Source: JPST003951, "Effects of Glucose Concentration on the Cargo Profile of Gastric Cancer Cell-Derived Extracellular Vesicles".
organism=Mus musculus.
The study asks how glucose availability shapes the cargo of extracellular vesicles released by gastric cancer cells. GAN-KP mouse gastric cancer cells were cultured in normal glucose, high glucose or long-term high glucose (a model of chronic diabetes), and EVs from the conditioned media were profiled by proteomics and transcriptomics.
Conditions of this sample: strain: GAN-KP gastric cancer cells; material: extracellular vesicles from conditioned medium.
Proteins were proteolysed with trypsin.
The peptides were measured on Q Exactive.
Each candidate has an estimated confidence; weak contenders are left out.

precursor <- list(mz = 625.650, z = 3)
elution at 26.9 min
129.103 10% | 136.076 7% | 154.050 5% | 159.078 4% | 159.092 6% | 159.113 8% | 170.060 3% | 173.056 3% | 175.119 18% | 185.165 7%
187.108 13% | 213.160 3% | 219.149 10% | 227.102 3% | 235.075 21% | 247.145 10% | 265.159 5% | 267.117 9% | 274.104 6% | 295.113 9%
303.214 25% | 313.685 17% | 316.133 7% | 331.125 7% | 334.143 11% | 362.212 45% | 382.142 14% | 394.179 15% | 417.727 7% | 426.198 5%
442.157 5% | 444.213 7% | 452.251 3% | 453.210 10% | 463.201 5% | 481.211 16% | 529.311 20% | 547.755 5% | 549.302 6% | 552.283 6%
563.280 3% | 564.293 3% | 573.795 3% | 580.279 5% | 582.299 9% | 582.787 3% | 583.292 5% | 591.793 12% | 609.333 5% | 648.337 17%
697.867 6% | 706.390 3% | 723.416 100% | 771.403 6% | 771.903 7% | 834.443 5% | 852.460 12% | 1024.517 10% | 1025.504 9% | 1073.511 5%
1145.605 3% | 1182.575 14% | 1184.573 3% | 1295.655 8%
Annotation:
GT internal: 159.078
a2: 159.113
GD internal: 173.056
y1: 175.119
VL-CO internal: 185.165
b2: 187.108
VL internal: 213.160
FV-CO internal: 219.149
EP internal: 227.102
SM(+15.99) internal: 235.075
FV internal: 247.145
y4^2: 265.159
M(+15.99)F-CO internal: 267.117
TGD internal: 274.104
M(+15.99)F internal: 295.113
y2: 303.214
y5^2: 313.685
b3-H2O: 316.133
GTGD internal: 331.125
b3: 334.143
y6^2: 362.212
SM(+15.99)F internal: 382.142
M(+15.99)FV internal: 394.179
y7-H2O^2: 417.727
PPEK internal: 452.251
b4-H2O: 463.201
b4: 481.211
y4: 529.311
PPPEK internal: 549.302
a5: 552.283
y10^2: 563.280
b5: 580.279
y11-H2O^2: 582.787
y11^2: 591.793
y5-NH3: 609.333
y12^2: 648.337
y13^2: 697.867
y6-NH3: 706.390
y6: 723.416
y14^2: 771.403
y14^2 isotope: 771.903
y7-H2O: 834.443
y7: 852.460
y9: 1024.517
y11: 1182.575
y12: 1295.655
Sequences that fit:
- VSM(+15.99)FVLGTGDEPPPEKR (very high, 99%)
Modified residues: oxidation on M3
Molecular formula: C82H131N21O27S
Explained intensity: 84%
Backbone bonds with an ion: 13 of 16
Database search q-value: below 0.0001
Organism: Mus musculus
Residues the ladder does not order: V1-S2, G9-D10, P14-E15